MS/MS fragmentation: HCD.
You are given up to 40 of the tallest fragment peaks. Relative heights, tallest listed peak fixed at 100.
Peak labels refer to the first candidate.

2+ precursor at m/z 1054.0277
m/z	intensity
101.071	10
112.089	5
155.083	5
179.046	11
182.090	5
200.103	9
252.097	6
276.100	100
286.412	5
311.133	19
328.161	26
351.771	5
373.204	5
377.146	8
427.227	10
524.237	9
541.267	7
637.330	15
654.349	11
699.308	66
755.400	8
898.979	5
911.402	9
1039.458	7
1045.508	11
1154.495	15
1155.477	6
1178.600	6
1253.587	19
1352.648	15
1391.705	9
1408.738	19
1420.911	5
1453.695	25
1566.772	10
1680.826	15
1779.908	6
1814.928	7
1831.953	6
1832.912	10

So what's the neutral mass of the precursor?
Take the m/z, subtract 1.00728, multiply what remains by 2, and you get 2106.041 Da.

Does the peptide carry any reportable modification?
Yes, modified as follows: carbamidomethylation on C20.

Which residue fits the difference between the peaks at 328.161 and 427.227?
With a residue mass of 99.068, valine (V) matches the gap of 99.066.

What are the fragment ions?
ion	m/z
y(1)	179.046
y(2)	276.100
y(3)	377.146
y(7)	699.308
y(9)	911.402
y(11)	1154.495
y(12)	1253.587
y(13)	1352.648
y(14)	1453.695
y(15)	1566.772
y(16)	1680.826
y(17)	1779.908
b(2)	200.103
b(3)	328.161
b(4)	427.227
b(5)	541.267
b(6)	654.349
b(7)	755.400
b(13)	1408.738
b(18)	1831.953
b(2)-18	182.090
b(3)-17	311.133
b(5)-17	524.237
b(6)-17	637.330
b(13)-17	1391.705
b(18)-17	1814.928
a(1)	101.071
prec-17^2	1045.508

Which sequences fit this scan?
#1 QAQVNLTVVDKPDPPAGTPC[+57.0215] (0.99)